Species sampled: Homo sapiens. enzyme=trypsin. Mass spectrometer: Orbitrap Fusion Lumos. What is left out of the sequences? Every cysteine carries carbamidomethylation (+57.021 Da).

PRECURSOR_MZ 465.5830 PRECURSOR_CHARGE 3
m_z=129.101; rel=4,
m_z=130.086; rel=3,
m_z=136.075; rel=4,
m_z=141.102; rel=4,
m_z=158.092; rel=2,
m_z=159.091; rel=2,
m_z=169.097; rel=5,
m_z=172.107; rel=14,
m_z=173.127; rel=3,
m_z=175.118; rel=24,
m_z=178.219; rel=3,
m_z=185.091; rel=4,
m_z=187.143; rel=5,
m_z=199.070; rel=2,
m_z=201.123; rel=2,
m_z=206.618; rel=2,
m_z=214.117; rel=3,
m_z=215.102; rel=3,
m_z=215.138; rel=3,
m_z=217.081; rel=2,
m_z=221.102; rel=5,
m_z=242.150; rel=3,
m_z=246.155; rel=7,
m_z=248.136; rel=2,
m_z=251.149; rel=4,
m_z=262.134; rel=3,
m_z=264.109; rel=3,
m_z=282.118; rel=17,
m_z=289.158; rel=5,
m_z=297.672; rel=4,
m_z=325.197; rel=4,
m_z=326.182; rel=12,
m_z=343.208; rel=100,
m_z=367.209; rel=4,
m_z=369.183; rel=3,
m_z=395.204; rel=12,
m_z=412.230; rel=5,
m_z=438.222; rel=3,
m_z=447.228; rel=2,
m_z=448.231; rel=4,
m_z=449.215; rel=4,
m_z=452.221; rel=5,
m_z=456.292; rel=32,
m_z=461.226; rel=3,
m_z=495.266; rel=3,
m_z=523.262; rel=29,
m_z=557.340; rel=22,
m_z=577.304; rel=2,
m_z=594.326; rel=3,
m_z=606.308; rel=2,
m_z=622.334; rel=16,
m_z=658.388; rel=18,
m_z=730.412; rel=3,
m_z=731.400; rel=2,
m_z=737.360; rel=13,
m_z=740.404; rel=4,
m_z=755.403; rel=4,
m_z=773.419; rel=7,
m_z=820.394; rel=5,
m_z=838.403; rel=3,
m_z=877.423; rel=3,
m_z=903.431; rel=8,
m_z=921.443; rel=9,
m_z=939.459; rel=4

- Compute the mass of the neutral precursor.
  Computed: 1393.727 Da. Method: (m/z − 1.00728) × 3.

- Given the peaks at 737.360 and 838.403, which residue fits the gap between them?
  gap=101.043; residue=threonine (T); residue mass=101.048

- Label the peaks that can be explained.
  y3 (343.208); y4 (456.292); b5 (523.262); y1 (175.118); y5 (557.340); y6 (658.388); b3 (282.118); b6 (622.334); y3^2+ (172.107); b7 (737.360); b4 (395.204); y3-NH3 (326.182); b9-H2O (921.443); y2 (246.155); y7 (773.419); b8-H2O (820.394); internal-PA (169.097); internal-TL-CO (187.143); a4 (367.209); y3-H2O (325.197); b9 (939.459); internal-PA-CO (141.102); y7-H2O (755.403); internal-HL (251.149); a5 (495.266); b9-H2O^2+ (461.226); b7^2+ (369.183); b3-H2O (264.109); internal-LQ (242.150); internal-TL (215.138); internal-VN[+0.9840] (215.102); b8 (838.403); b5^2+ (262.134); internal-N[+0.9840]T-H2O (199.070); y1-NH3 (158.092); internal-N[+0.9840]T (217.081)

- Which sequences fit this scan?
  SGHLQVN[+0.9840]TTLPAR
Probability: 0.99
Also possible: none

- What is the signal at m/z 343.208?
  At m/z 343.208: y3, corresponding to the last 3 residues (PAR), charge 1+.

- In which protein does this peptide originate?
  RPE-retinal G protein-coupled receptor (RGR, P47804), residues 206 to 218.